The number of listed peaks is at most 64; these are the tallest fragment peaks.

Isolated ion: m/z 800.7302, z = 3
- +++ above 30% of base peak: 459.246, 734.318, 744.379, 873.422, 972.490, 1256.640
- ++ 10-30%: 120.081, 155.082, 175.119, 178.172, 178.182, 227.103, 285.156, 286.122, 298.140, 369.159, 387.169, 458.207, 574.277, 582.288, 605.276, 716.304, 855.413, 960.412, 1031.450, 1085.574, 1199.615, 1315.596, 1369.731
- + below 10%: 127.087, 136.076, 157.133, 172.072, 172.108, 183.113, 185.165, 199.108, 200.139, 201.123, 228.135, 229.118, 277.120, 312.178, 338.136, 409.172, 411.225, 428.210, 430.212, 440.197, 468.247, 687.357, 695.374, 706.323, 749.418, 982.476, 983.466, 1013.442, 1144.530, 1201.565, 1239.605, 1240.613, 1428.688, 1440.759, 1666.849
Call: PGMTAFEPEALGNLVEGLDFHR
Posterior probability: 0.99
PTMs: none | Monoisotopic mass: 2399.1580 Da | Precursor mass error: +4.5 ppm | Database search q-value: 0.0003 | Measured neutral mass: 2399.169 Da | Termini: one end was not made by the enzyme | Stretches of unproven order: P1-G2, P8-E9
Assigned peaks:
mz,ion
175.119,y1
312.178,y2
459.246,y3
574.277,y4
687.357,y5
744.379,y6
873.422,y7
972.490,y8
1085.574,y9
1199.615,y10
1256.640,y11
1369.731,y12
1440.759,y13
1666.849,y15
155.082,b2
286.122,b3
387.169,b4
458.207,b5
605.276,b6
734.318,b7
960.412,b9
1031.450,b10
1144.530,b11
1201.565,b12
1315.596,b13
1428.688,b14
855.413,y7-H2O
428.210,y7-H2O 2+
1239.605,y11-NH3
369.159,b4-H2O
440.197,b5-H2O
716.304,b7-H2O
1013.442,b10-H2O
127.087,a2
430.212,a5
706.323,a7
172.072,int(GN)
199.108,int(EP-CO)
200.139,int(NL-CO)
201.123,int(VE-CO)
227.103,int(EP)
228.135,int(NL)
229.118,int(VE)
277.120,int(FE)
285.156,int(LGN)
298.140,int(PEA)
411.225,int(PEAL)
468.247,int(PEALG)
582.288,int(PEALGN)
120.081,imm F
1240.613,y11-NH3 13C

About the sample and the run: The sample: organism: Mus musculus; material: brain; treatment: sialidase. Proteins were proteolysed with trypsin. Acquired on Orbitrap Fusion Lumos with HCD.